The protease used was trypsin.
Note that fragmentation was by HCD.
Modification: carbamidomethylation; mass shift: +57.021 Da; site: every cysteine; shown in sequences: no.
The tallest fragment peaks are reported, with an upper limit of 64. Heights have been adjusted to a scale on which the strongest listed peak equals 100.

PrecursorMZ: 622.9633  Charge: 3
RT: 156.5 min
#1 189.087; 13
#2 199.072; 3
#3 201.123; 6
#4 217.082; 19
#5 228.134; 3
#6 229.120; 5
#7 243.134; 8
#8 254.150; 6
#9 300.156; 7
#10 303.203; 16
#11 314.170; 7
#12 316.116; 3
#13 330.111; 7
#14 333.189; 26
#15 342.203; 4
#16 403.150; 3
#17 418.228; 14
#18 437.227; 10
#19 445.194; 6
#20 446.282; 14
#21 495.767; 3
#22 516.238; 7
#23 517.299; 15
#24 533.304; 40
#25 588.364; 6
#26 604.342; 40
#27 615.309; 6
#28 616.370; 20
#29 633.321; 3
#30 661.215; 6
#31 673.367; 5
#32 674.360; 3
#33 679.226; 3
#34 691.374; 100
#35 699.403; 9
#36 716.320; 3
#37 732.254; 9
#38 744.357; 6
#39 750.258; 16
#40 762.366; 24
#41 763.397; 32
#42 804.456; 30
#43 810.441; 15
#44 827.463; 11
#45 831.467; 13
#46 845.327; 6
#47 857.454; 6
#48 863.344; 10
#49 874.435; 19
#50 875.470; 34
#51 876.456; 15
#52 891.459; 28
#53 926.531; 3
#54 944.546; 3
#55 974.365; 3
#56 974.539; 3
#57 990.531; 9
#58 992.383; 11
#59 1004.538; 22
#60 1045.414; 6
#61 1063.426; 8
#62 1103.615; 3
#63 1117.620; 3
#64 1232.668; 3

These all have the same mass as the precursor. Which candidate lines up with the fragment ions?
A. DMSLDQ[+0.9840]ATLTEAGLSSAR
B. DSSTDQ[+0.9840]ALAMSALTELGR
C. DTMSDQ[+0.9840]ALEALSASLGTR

The peptide is DTMSDQ[+0.9840]ALEALSASLGTR (C). Series b and y, matched ions: 5 for A, 1 for B and 13 for C.

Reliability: 0.99
Fragment ions: 189.087 (a2+), 199.072 (b2-H2O+), 201.123 (internal-LS), 217.082 (b2+), 243.134 (internal-LE), 314.170 (internal-Q[+0.9840]AL), 316.116 (internal-DQ[+0.9840]A), 330.111 (b3-H2O+), 333.189 (y3+), 533.304 (y5+), 604.342 (y6+), 661.215 (b6-H2O+), 673.367 (y7-H2O+), 679.226 (b6+), 691.374 (y7+), 732.254 (b7-H2O+), 750.258 (b7+), 804.456 (y8+), 845.327 (b8-H2O+), 863.344 (b8+), 992.383 (b9+), 1004.538 (y10+), 1045.414 (b10-H2O+), 1063.426 (b10+), 1117.620 (y11+)